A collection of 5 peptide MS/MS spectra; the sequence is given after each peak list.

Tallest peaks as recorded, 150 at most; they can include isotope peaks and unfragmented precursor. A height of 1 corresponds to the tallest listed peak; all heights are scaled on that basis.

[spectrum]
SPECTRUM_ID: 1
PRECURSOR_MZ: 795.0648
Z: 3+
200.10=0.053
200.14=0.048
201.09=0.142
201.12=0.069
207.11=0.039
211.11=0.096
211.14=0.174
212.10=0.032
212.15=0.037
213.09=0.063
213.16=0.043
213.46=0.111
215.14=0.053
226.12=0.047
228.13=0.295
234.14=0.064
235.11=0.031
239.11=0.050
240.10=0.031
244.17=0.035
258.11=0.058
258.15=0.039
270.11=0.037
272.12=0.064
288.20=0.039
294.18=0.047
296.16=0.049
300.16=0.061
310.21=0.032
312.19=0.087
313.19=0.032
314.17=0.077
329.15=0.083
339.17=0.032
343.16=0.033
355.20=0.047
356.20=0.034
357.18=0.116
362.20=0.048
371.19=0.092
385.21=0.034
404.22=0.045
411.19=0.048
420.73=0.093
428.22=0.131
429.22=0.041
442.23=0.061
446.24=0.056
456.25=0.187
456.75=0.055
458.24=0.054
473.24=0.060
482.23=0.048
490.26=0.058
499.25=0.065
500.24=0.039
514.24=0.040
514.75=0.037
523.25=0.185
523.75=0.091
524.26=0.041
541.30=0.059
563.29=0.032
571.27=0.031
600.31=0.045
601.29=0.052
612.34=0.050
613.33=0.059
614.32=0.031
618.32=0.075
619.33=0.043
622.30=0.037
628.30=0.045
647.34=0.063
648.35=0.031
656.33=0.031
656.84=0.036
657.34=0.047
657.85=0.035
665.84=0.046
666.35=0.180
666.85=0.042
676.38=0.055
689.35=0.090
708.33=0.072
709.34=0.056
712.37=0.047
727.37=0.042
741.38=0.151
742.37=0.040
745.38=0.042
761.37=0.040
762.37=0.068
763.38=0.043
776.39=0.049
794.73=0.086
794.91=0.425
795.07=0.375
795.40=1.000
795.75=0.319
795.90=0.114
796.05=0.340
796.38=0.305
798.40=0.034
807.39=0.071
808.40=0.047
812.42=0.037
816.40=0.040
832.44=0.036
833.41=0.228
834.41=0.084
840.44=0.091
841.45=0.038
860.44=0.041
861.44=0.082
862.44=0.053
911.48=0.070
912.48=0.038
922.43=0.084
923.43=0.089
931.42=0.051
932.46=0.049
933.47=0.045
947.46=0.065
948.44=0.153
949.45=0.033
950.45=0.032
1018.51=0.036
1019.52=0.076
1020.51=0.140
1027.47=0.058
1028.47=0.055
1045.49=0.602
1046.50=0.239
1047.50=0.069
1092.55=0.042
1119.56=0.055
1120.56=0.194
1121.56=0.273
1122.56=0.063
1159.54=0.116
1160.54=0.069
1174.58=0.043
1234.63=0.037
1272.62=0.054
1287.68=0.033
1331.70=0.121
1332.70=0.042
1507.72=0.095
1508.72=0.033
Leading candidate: VQEAIAEVAAELNPDGSAQQQSK (99%)
Species: Rattus norvegicus
Explained peaks: [(362.20, "y3"), (490.26, "y4"), (618.32, "y5"), (689.35, "y6"), (776.39, "y7"), (833.41, "y8"), (948.44, "y9"), (1045.49, "y10"), (523.25, "y10++"), (1159.54, "y11"), (1272.62, "y12"), (228.13, "b2"), (357.18, "b3"), (428.22, "b4"), (541.30, "b5"), (612.34, "b6"), (741.38, "b7"), (840.44, "b8"), (911.48, "b9"), (473.24, "y4-NH3"), (600.31, "y5-H2O"), (601.29, "y5-NH3"), (816.40, "y8-NH3"), (931.42, "y9-NH3"), (1027.47, "y10-H2O"), (514.24, "y10-H2O++"), (571.27, "y11-H2O++"), (628.30, "y12-NH3++"), (211.11, "b2-NH3"), (339.17, "b3-H2O"), (411.19, "b4-NH3"), (200.14, "a2"), (270.11, "internal-PDG"), (296.16, "internal-EAI-H2O"), (314.17, "internal-EAI"), (371.19, "internal-AEVA"), (385.21, "internal-EAIA"), (442.23, "internal-QEAI"), (429.22, "b4 M+1"), (523.75, "y10++ M+1"), (834.41, "y8 M+1"), (841.45, "b8 M+1"), (912.48, "b9 M+1"), (949.45, "y9 M+1"), (950.45, "y9 M+2"), (1028.47, "y10-H2O M+1"), (1046.50, "y10 M+1"), (1047.50, "y10 M+2"), (1160.54, "y11 M+1")]

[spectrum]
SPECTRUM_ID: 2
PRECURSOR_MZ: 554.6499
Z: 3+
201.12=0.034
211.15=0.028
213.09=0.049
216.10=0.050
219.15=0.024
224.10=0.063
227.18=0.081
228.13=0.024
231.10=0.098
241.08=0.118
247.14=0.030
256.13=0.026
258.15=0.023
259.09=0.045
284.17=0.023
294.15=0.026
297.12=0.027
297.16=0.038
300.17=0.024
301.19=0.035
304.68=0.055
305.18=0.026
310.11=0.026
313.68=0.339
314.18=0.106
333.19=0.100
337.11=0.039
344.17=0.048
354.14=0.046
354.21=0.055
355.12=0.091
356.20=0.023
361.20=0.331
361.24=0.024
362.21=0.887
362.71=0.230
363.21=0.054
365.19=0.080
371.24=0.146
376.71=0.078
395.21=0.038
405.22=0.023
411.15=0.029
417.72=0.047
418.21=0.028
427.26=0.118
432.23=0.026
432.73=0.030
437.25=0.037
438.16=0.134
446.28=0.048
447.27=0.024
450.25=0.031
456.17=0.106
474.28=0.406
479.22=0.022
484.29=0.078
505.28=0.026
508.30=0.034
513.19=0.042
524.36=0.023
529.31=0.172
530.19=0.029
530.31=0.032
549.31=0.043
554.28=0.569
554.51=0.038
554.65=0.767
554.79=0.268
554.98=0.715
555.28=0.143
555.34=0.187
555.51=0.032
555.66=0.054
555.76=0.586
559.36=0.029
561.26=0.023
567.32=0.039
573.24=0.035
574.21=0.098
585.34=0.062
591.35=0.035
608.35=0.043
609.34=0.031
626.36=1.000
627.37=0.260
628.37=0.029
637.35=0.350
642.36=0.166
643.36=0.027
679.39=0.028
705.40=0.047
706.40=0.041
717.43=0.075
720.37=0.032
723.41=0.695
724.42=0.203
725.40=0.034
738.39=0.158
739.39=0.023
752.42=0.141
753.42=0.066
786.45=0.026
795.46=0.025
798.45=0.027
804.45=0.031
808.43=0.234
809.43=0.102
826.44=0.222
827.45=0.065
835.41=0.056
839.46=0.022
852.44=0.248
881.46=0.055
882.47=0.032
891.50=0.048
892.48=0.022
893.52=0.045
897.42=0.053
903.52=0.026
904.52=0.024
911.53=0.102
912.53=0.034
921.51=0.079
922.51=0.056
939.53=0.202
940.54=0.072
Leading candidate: KGQGLTGPSLPPGTPVR (99%)
Species: Rattus norvegicus
Explained peaks: [(371.24, "y3"), (529.31, "y5"), (626.36, "y6"), (313.68, "y6++"), (723.41, "y7"), (362.21, "y7++"), (484.29, "b5"), (585.34, "b6"), (642.36, "b7"), (826.44, "b9"), (939.53, "b10"), (567.32, "b12++"), (354.21, "y3-NH3"), (228.13, "y4-NH3++"), (608.35, "y6-H2O"), (609.34, "y6-NH3"), (304.68, "y6-H2O++"), (705.40, "y7-H2O"), (297.16, "b3-NH3"), (284.17, "b6-H2O++"), (361.20, "b8-H2O++"), (808.43, "b9-H2O"), (921.51, "b10-H2O"), (637.35, "b14-H2O++"), (798.45, "a9"), (911.53, "a10"), (554.65, "precursor+++"), (256.13, "internal-TGP"), (305.18, "y6-H2O++ M+1"), (314.18, "y6++ M+1"), (362.71, "y7++ M+1"), (363.21, "y7++ M+2"), (530.31, "y5 M+1"), (554.98, "precursor+++ M+1"), (643.36, "b7 M+1"), (706.40, "y7-H2O M+1"), (724.42, "y7 M+1"), (809.43, "b9-H2O M+1"), (827.45, "b9 M+1"), (912.53, "a10 M+1"), (922.51, "b10-H2O M+1"), (940.54, "b10 M+1")]

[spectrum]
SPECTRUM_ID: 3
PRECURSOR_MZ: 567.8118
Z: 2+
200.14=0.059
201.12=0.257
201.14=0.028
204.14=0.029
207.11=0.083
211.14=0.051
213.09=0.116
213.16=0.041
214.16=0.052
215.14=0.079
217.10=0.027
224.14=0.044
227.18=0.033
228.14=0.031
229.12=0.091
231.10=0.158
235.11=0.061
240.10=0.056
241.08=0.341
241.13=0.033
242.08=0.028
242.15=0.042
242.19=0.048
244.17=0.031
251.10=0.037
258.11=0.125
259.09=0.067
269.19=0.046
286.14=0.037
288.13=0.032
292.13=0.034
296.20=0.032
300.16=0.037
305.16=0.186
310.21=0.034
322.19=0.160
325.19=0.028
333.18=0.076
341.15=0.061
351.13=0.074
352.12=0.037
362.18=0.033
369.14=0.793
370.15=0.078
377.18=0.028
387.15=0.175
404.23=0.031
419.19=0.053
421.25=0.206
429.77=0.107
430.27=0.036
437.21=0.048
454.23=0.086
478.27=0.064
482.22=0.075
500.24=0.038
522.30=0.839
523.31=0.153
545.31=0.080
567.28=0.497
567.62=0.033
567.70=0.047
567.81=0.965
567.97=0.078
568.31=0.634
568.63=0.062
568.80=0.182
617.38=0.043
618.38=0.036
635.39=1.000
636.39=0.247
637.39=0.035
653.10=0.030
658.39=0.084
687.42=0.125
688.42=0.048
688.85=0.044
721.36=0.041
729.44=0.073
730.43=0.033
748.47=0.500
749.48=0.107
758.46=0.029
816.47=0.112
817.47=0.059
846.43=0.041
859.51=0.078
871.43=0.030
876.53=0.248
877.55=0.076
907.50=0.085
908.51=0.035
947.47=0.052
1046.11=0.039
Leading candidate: EEQIITVFR (99%)
Species: Rattus norvegicus
Explained peaks: [(322.19, "y2"), (421.25, "y3"), (522.30, "y4"), (635.39, "y5"), (748.47, "y6"), (876.53, "y7"), (259.09, "b2"), (387.15, "b3"), (500.24, "b4"), (305.16, "y2-NH3"), (404.23, "y3-NH3"), (617.38, "y5-H2O"), (859.51, "y7-NH3"), (429.77, "y7-H2O++"), (241.08, "b2-H2O"), (369.14, "b3-H2O"), (482.22, "b4-H2O"), (231.10, "a2"), (567.81, "precursor++"), (215.14, "internal-IT"), (242.15, "internal-QI"), (258.11, "internal-EQ"), (430.27, "y7-H2O++ M+1"), (568.31, "precursor++ M+1"), (618.38, "y5-H2O M+1"), (636.39, "y5 M+1"), (637.39, "y5 M+2"), (749.48, "y6 M+1")]

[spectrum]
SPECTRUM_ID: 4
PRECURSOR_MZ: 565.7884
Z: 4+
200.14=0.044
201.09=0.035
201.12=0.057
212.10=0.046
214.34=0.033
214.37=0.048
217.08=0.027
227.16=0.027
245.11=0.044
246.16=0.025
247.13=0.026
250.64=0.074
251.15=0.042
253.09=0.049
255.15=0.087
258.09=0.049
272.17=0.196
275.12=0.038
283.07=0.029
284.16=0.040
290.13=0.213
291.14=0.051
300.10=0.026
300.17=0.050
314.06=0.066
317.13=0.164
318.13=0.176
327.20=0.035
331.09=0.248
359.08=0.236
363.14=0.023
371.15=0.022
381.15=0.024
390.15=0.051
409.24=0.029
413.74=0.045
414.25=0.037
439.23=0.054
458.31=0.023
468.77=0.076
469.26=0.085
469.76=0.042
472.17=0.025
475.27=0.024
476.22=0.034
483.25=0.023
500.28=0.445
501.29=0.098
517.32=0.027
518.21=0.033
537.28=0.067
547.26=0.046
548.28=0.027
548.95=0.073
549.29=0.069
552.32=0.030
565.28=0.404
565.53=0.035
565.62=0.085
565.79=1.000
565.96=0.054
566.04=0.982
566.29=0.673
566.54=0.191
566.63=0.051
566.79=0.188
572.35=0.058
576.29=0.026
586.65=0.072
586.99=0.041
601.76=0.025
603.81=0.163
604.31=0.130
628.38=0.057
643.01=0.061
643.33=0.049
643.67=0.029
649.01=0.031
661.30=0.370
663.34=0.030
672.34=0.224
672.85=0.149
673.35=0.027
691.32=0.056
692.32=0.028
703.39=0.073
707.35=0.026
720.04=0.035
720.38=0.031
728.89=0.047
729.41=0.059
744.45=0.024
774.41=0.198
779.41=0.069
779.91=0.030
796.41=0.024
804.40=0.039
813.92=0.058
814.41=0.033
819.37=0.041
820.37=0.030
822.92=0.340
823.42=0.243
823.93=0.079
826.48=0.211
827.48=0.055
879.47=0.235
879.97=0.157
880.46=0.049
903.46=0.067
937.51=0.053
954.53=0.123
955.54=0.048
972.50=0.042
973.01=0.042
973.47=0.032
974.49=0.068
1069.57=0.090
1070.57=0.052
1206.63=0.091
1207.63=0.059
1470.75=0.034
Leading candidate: NAMWLSTIHHDQPTKPLDR (99%)
Explained peaks: [(500.28, "y4"), (250.64, "y4++"), (628.38, "y5"), (729.41, "y6"), (826.48, "y7"), (413.74, "y7++"), (954.53, "y8"), (1069.57, "y9"), (1206.63, "y10"), (603.81, "y10++"), (672.34, "y11++"), (728.89, "y12++"), (779.41, "y13++"), (822.92, "y14++"), (548.95, "y14+++"), (879.47, "y15++"), (586.65, "y15+++"), (972.50, "y16++"), (317.13, "b3"), (483.25, "y4-NH3"), (937.51, "y8-NH3"), (468.77, "y8-H2O++"), (469.26, "y8-NH3++"), (663.34, "y11-H2O++"), (813.92, "y14-H2O++"), (814.41, "y14-NH3++"), (300.10, "b3-NH3"), (565.79, "precursor++++"), (251.15, "internal-IH"), (253.09, "internal-HD"), (300.17, "internal-WL"), (327.20, "internal-PTK"), (381.15, "internal-HDQ"), (390.15, "internal-HHD"), (439.23, "internal-STIH"), (518.21, "internal-HHDQ"), (469.76, "y8-NH3++ M+1"), (566.04, "precursor++++ M+1"), (566.29, "precursor++++ M+2"), (566.54, "precursor++++ M+3"), (586.99, "y15+++ M+1"), (604.31, "y10++ M+1"), (779.91, "y13++ M+1"), (823.42, "y14++ M+1"), (827.48, "y7 M+1"), (879.97, "y15++ M+1"), (955.54, "y8 M+1"), (973.01, "y16++ M+1"), (1070.57, "y9 M+1"), (1207.63, "y10 M+1")]

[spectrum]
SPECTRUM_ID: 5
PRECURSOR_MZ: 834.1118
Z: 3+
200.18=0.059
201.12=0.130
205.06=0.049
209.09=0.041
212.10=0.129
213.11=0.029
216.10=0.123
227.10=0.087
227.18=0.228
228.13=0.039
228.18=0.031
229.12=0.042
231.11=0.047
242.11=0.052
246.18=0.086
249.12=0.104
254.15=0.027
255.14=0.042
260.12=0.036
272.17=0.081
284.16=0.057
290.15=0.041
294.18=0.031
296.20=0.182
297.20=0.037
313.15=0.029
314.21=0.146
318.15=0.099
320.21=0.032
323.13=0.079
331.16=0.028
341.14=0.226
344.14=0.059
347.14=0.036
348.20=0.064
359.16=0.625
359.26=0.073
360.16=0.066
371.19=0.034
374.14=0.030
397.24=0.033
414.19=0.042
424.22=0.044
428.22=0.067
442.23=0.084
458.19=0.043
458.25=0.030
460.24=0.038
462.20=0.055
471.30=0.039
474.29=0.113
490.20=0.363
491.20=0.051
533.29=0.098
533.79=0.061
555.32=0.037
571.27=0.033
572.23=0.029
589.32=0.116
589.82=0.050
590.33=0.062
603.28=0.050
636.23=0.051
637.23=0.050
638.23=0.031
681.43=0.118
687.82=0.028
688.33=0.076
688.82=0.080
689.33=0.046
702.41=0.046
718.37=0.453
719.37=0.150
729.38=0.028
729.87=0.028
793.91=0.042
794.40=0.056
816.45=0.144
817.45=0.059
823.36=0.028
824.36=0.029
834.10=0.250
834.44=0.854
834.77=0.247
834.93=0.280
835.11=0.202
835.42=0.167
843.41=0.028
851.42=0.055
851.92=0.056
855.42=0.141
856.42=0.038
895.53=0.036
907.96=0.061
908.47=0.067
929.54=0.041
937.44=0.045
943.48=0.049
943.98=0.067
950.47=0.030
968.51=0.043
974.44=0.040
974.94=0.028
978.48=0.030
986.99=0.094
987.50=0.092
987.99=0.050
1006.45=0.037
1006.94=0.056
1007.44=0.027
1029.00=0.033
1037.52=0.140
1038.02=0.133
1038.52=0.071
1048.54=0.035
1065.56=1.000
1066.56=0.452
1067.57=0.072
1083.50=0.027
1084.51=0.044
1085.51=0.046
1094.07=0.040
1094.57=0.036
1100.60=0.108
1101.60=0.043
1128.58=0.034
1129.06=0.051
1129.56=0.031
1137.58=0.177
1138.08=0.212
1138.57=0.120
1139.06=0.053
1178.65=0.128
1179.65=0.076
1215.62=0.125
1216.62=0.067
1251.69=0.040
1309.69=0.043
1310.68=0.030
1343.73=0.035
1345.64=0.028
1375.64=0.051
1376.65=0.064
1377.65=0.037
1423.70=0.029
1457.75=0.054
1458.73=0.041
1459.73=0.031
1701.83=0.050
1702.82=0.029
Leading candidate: LISLTSALDENKDGNINIDDLVK (99%)
Species: Rattus norvegicus
Explained peaks: [(246.18, "y2"), (359.26, "y3"), (474.29, "y4"), (589.32, "y5"), (702.41, "y6"), (816.45, "y7"), (929.54, "y8"), (1100.60, "y10"), (1215.62, "y11"), (1343.73, "y12"), (793.91, "y14++"), (1701.83, "y15"), (851.42, "y15++"), (907.96, "y16++"), (943.48, "y17++"), (986.99, "y18++"), (1037.52, "y19++"), (1094.07, "y20++"), (1137.58, "y21++"), (227.18, "b2"), (314.21, "b3"), (1457.75, "b14"), (729.38, "b14++"), (978.48, "y18-NH3++"), (1029.00, "y19-NH3++"), (1128.58, "y21-H2O++"), (1129.06, "y21-NH3++"), (296.20, "b3-H2O"), (458.19, "internal-NIDD"), (297.20, "b3-H2O M+1"), (817.45, "y7 M+1"), (851.92, "y15++ M+1"), (943.98, "y17++ M+1"), (987.50, "y18++ M+1"), (1038.02, "y19++ M+1"), (1038.52, "y19++ M+2"), (1094.57, "y20++ M+1"), (1101.60, "y10 M+1"), (1129.56, "y21-NH3++ M+1"), (1138.08, "y21++ M+1"), (1216.62, "y11 M+1"), (1702.82, "y15 M+1")]

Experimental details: The sample was obtained from Rattus norvegicus. Protease used: trypsin. Recorded on Q Exactive HF-X.